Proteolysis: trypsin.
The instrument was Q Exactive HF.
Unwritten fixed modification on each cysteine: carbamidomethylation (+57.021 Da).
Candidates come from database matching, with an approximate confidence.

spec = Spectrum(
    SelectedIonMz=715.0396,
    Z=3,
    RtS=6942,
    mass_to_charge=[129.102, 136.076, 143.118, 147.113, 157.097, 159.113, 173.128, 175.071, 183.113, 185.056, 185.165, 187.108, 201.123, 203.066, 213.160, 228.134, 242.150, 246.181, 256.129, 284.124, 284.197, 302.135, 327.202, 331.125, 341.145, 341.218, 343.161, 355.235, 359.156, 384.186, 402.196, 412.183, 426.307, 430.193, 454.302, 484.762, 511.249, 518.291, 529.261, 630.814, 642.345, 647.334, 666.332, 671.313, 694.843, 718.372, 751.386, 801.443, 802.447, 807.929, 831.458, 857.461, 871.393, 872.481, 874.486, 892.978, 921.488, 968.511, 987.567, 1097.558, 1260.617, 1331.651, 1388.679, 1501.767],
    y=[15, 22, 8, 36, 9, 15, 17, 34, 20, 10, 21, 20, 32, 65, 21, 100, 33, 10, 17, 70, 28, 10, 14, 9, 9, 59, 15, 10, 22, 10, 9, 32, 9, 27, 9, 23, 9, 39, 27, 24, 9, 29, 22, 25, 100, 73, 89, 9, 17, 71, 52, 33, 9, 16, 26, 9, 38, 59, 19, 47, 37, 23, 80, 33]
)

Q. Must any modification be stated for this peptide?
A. No modification to report.

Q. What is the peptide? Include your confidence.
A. DSVGAVILGAYEHIAEGNTVK (0.99)

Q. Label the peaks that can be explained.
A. 228.134 is internal VGA | 694.843 is y13^2 | 751.386 is y14^2 | 1388.679 is y13 | 718.372 is y7 | 807.929 is y15^2 | 284.124 is b3-H2O | 203.066 is b2 | 341.218 is internal GAVI | 968.511 is y9 | 831.458 is y8 | 1097.558 is y10 | 518.291 is y5 | 921.488 is y18^2 | 1260.617 is y11 | 147.113 is y1 | 175.071 is a2 | 857.461 is y16^2 | 1501.767 is y14 | 242.150 is internal LGA | 201.123 is internal TV | 412.183 is b5-H2O | 647.334 is y6 | 284.197 is internal AVI | 529.261 is b6 | 430.193 is b5 | 630.814 is y11^2 | 484.762 is y9^2 | 1331.651 is y12 | 666.332 is y12^2 | 136.076 is imm. Y | 359.156 is b4 | 213.160 is internal VI | 185.165 is internal VI-CO | 183.113 is internal TV-H2O | 187.108 is internal SV | 173.128 is internal TV-CO | 129.102 is y1-H2O | 159.113 is internal SV-CO | 327.202 is internal VGAV | 302.135 is b3 | 355.235 is internal ILGA | 185.056 is b2-H2O | 246.181 is y2 | 341.145 is b4-H2O | 511.249 is b6-H2O | 892.978 is y17^2 | 642.345 is b7 | 402.196 is a5 | 157.097 is internal VG